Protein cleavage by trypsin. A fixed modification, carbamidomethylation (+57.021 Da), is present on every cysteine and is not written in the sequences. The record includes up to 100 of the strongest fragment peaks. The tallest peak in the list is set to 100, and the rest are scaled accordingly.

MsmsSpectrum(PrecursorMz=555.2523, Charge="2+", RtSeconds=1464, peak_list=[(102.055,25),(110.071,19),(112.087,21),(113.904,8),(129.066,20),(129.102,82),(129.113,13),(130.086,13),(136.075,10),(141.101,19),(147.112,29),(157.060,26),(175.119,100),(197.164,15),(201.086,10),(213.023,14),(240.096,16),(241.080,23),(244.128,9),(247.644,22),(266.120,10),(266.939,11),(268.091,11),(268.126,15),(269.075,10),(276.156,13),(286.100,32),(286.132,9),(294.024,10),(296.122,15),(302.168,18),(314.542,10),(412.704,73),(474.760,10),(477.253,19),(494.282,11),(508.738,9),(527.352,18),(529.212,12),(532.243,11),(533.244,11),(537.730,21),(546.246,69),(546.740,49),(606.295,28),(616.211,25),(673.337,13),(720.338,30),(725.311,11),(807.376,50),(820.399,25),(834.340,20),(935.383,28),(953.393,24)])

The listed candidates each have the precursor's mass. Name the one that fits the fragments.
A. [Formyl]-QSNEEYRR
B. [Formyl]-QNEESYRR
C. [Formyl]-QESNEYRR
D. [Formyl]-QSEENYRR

Answer: C, [Formyl]-QESNEYRR. Count of matched b and y ions: 5 for A, 5 for B, 7 for C and 5 for D.

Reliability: probable, 85%
Peak labels:
175.119 → y1
412.704 → y6²⁺
546.246 → precursor-H2O²⁺
807.376 → y6-NH3
546.740 → precursor-NH3²⁺
286.100 → b2
720.338 → y5-NH3
935.383 → b7
606.295 → y4-NH3
157.060 → b1
616.211 → b5
102.055 → imm. E
112.087 → imm. R-NH3
129.066 → a1
477.253 → y3-NH3
129.113 → imm. R
494.282 → y3
268.091 → b2-H2O
136.075 → imm. Y
269.075 → b2-NH3